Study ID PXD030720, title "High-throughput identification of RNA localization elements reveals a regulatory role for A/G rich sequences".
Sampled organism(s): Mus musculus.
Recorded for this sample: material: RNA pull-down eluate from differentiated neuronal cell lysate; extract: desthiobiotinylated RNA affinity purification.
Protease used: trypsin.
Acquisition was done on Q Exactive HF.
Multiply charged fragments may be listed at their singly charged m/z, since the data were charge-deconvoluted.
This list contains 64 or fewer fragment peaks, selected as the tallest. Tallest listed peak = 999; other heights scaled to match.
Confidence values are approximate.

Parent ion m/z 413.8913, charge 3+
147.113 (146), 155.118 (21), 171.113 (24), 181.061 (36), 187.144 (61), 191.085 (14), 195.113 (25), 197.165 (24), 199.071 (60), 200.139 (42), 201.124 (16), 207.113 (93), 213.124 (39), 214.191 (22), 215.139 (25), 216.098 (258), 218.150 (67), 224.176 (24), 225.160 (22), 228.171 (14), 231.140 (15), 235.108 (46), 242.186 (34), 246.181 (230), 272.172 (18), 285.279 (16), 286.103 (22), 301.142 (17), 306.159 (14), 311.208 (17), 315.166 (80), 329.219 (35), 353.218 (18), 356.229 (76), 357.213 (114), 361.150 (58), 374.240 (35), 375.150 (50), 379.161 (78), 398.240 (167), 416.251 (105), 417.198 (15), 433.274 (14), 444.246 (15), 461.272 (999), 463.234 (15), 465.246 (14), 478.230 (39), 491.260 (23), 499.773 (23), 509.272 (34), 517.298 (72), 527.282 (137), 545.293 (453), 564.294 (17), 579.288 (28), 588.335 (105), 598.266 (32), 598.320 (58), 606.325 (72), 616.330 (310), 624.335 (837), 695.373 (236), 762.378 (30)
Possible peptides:
- KLSSEAYSQVK, almost certain, 99%
PTMs: none; Chemical formula: C54H90N14O19; Calculated mass: 1238.6507 Da; Precursor error: +1.1 ppm; Intensity explained: 87%; Backbone bonds with an ion: 9 of 10; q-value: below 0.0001; Source protein: RNA cytosine C(5)-methyltransferase NSUN2 (Nsun2, Q1HFZ0); Location: 639-649; Taxon: Mus musculus; Measured neutral mass: 1238.652 Da
Peaks accounted for: 147.11 = y1; 246.18 = y2; 374.24 = y3; 461.27 = y4; 231.14 = y4++; 624.34 = y5; 695.37 = y6; 242.19 = b2; 329.22 = b3; 416.25 = b4; 545.29 = b5; 616.33 = b6; 228.17 = y2-H2O; 356.23 = y3-H2O; 357.21 = y3-NH3; 444.25 = y4-NH3; 606.33 = y5-H2O; 224.18 = b2-H2O; 225.16 = b2-NH3; 311.21 = b3-H2O; 398.24 = b4-H2O; 527.28 = b5-H2O; 598.32 = b6-H2O; 214.19 = a2; 517.30 = a5; 588.34 = a6; 201.12 = int(LS); 207.11 = int(AY-CO); 216.10 = int(SQ); 235.11 = int(AY); 315.17 = int(SQV); 361.15 = int(YSQ-H2O); 375.15 = int(SSEA); 379.16 = int(YSQ); 417.20 = int(LSSE); 478.23 = int(YSQV)